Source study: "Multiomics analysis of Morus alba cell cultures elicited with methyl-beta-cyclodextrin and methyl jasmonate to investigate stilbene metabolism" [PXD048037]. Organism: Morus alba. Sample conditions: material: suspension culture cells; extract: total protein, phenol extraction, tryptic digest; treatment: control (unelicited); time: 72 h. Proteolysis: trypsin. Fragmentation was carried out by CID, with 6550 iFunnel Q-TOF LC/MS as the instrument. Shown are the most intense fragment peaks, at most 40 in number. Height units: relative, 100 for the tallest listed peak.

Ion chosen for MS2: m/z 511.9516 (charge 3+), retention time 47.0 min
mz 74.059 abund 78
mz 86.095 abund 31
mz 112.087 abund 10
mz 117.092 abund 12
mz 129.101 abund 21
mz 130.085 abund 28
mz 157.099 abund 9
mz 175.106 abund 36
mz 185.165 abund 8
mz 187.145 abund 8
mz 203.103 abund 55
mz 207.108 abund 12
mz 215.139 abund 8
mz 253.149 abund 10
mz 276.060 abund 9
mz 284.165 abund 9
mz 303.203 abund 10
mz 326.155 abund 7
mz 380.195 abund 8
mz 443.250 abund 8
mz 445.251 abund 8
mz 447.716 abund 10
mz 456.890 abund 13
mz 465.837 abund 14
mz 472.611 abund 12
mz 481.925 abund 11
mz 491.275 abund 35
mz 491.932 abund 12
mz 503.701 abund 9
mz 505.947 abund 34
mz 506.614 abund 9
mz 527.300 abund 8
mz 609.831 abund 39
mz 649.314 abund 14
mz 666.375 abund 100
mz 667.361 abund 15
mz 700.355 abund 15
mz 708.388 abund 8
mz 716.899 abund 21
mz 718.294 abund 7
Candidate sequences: {"TTITEVIKTEDGVK": "highly likely, 90%"}
PTMs: none
Calculated mass: 1532.8298 Da
Mass error: +2.1 ppm
Measured neutral mass: 1532.833 Da
Order not shown by the fragments: T4-V6, I7-D11, G12-V13
Annotation:
74.059	y1^2
86.095	immonium L/I
130.085	y1-NH3
157.099	internal-GV
175.106	a2
187.145	internal-TI-CO
203.103	b2
215.139	internal-TI
303.203	y3
380.195	y7-NH3^2
443.250	internal-ITEV
445.251	y8^2
505.947	prec-H2O^3
609.831	y11^2
666.375	y12^2
708.388	y13-NH3^2
716.899	y13^2